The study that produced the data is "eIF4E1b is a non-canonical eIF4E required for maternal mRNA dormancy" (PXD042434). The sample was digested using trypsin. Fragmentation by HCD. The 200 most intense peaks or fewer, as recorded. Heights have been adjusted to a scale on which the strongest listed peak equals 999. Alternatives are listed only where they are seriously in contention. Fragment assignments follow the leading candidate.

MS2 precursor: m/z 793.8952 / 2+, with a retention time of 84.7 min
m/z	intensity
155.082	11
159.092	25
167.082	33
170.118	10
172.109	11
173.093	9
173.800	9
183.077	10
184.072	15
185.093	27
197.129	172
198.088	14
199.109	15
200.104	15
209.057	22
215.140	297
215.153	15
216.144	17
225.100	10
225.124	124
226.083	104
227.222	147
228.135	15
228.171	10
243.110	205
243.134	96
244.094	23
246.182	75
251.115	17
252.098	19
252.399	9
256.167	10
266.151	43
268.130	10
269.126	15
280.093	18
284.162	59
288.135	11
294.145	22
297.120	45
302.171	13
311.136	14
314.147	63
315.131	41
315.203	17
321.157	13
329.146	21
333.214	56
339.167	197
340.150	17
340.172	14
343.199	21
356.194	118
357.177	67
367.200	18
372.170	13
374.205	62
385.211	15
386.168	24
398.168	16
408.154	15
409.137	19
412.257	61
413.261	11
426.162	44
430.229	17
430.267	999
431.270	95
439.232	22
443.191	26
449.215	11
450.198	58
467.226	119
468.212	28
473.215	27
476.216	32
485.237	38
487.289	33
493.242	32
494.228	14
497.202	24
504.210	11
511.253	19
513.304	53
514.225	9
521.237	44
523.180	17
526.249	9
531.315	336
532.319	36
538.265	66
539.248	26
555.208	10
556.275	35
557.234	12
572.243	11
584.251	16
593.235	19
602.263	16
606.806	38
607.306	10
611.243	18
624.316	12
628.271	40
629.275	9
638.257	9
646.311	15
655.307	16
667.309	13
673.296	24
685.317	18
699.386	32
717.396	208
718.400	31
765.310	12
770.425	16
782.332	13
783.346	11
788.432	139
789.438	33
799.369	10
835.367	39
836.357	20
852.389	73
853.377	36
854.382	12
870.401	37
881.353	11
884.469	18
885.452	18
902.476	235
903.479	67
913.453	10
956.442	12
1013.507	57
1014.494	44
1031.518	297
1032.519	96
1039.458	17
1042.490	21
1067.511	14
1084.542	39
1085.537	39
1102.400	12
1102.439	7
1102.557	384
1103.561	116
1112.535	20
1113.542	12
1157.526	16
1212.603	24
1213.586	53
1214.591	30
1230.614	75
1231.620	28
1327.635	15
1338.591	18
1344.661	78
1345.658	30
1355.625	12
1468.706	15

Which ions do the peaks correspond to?
159.092	W immonium
167.082	PS-H2O internal
172.109	QA-CO internal
185.093	PS internal
199.109	TP internal
200.104	QA internal
215.140	a2
216.144	a2 isotope
225.124	b2-H2O
226.083	EN-H2O internal
228.135	LN internal
228.171	y2-H2O
243.110	NQ internal
243.134	b2
244.094	EN internal
246.182	y2
266.151	PSV-H2O internal
284.162	PSV internal
288.135	WT internal
297.120	AEN-H2O internal
311.136	QAE-H2O internal
314.147	NQA internal
315.131	AEN internal
315.203	y3-H2O
329.146	QAE internal
333.214	y3
339.167	b3-H2O
340.150	b3-NH3
340.172	b3-H2O isotope
356.194	LNQ internal
357.177	b3
372.170	NAW internal
385.211	TPSV internal
386.168	AENA internal
412.257	y4-H2O
413.261	y4-H2O isotope
430.267	y4
431.270	y4 isotope
443.191	NQAE internal
467.226	b4-H2O
468.212	b4-NH3
473.215	NAWT internal
485.237	b4
513.304	y5-H2O
531.315	y5
532.319	y5 isotope
538.265	b5-H2O
539.248	b5-NH3
556.275	b5
606.806	y11-H2O++
607.306	y11-H2O++ isotope
667.309	b6-H2O
685.317	b6
699.386	y6-H2O
717.396	y6
718.400	y6 isotope
770.425	y7-H2O
782.332	b7-NH3
788.432	y7
789.438	y7 isotope
852.389	b8-H2O
853.377	b8-NH3
854.382	b8-NH3 isotope
870.401	b8
884.469	y8-H2O
885.452	y8-NH3
902.476	y8
903.479	y8 isotope
1013.507	y9-H2O
1014.494	y9-NH3
1031.518	y9
1032.519	y9 isotope
1039.458	b9-NH3
1084.542	y10-H2O
1085.537	y10-NH3
1102.557	y10
1103.561	y10 isotope
1157.526	b10
1212.603	y11-H2O
1213.586	y11-NH3
1214.591	y11-NH3 isotope
1230.614	y11
1231.620	y11 isotope
1327.635	y12-NH3
1344.661	y12
1345.658	y12 isotope

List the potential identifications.
ELNQAENAWTPSVK, 0.99

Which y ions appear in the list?
y2, y3, y4, y5, y6, y7, y8, y9, y10, y11 and y12.

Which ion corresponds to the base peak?
m/z: 430.267 | Ion: y4 | Description: the last 4 residues (PSVK), charge 1+

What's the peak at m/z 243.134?
The peak at m/z 243.134 is b2: the first 2 residues (EL), charge 1+.

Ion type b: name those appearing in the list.
b2, b3, b4, b5, b6, b8 and b10.